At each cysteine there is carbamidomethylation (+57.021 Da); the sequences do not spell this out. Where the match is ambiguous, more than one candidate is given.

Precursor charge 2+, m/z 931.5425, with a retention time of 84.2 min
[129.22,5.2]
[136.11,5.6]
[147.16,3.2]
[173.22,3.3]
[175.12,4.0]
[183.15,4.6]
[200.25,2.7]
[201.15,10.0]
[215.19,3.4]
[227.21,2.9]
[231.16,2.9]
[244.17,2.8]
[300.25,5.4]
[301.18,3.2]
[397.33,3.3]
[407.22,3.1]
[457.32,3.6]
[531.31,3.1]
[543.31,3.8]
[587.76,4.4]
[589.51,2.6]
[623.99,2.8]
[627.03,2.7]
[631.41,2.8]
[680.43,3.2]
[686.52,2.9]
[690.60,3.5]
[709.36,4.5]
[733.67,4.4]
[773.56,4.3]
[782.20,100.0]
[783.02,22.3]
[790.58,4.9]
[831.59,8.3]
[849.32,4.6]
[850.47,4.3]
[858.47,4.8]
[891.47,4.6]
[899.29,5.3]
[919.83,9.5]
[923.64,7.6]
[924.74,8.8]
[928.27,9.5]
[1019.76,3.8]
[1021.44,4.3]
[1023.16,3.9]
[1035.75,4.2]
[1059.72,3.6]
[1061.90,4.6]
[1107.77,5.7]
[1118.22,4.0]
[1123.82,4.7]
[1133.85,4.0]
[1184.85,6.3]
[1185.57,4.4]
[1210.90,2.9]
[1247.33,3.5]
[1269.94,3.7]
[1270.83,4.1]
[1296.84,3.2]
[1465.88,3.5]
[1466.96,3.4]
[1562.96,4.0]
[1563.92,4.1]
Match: SIVPPVYSIGPLHLLEK, secure, 98%
PTMs: none
Chemical formula: C89H144N20O23
Explained intensity: 44%
Observed mass: 1861.070 Da
Peak labels: y1-H2O (129.22); imm(Y) (136.11); y1 (147.16); a2 (173.22); b2-H2O (183.15); b2 (201.15); b3 (300.25); b4 (397.33); y13²⁺ (733.67); y14²⁺ (782.20); y15²⁺ or y7-H2O (831.59); y9 (1019.76); y13 (1465.88); y13 isotope (1466.96); y14 (1562.96); y14 isotope (1563.92)

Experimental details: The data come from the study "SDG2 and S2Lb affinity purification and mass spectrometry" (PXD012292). Biological source: Arabidopsis thaliana. Recorded for this sample: material: seedlings; time: 10 days old. Proteolysis was carried out with trypsin. MS used: Orbitrap Fusion. Fragment tolerance: 0.5 m/z.